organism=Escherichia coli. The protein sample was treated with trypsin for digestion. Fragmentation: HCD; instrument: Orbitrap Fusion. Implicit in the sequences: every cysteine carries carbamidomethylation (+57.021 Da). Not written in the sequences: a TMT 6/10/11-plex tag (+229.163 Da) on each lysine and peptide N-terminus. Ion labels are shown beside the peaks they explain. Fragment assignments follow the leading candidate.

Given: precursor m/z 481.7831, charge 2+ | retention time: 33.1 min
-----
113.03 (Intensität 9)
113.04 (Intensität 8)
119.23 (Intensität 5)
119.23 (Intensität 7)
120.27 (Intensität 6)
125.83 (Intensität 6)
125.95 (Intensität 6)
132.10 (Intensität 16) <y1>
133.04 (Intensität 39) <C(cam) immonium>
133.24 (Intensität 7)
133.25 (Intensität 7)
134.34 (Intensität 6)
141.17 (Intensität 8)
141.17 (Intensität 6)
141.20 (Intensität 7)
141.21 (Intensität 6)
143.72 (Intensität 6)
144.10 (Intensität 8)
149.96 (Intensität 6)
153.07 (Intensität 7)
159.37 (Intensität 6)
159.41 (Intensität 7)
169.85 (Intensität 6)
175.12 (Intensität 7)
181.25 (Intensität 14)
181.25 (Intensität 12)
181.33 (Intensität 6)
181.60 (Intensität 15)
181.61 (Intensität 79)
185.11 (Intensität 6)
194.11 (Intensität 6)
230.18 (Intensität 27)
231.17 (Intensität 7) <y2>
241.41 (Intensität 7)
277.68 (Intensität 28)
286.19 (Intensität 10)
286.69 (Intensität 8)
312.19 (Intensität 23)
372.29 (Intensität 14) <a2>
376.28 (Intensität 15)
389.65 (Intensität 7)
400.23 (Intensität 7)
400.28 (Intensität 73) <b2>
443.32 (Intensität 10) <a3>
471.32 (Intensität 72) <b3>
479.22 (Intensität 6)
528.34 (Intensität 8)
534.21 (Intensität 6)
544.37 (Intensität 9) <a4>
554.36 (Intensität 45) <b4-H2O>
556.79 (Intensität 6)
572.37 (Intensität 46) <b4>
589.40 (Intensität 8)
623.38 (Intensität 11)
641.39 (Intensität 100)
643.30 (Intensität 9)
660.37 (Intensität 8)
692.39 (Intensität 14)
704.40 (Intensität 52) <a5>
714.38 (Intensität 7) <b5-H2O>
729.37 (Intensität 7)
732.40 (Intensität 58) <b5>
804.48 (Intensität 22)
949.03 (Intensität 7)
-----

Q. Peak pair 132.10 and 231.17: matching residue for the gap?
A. The spacing of 99.07 matches valine (V), whose residue mass is 99.07.

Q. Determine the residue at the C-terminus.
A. The residue is leucine or isoleucine (L/I).

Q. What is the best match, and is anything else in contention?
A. GIATCVL
Match probability: 95%
Other candidates: -

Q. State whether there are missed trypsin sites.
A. No missed sites.

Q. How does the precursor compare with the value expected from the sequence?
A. Using the theoretical m/z of 481.7807, one obtains an error of +4.9 ppm.

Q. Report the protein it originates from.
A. Phosphate acetyltransferase (pta, P0A9M8), residues 428 to 434.